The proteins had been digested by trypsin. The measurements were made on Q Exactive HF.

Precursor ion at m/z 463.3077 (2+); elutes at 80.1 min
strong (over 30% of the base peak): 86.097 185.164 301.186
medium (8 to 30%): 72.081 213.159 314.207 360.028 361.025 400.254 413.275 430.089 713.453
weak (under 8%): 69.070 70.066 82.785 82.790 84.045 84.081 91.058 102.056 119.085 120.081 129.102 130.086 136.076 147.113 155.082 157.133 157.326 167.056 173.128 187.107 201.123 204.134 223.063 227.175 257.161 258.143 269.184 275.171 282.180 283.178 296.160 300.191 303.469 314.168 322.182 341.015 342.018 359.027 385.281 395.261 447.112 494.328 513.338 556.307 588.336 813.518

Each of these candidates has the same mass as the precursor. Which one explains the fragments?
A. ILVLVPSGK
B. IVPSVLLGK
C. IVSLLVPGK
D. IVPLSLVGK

Result: C, IVSLLVPGK.

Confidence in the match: very strong, 99%
Labelled peaks:
86.097,immonium L/I
301.186,y3
185.164,a2
213.159,b2
314.207,int SLL
72.081,immonium V
713.453,y7
413.275,b4
400.254,y4
147.113,y1
201.123,int SL
129.102,y1-H2O
84.081,immonium K-NH3
204.134,y2
70.066,immonium P
173.128,int SL-CO
300.191,b3
282.180,b3-H2O
283.178,y3-H2O
513.338,y5
187.107,y2-NH3
385.281,a4
130.086,y1-NH3
227.175,int LL
155.082,int PG
395.261,b4-H2O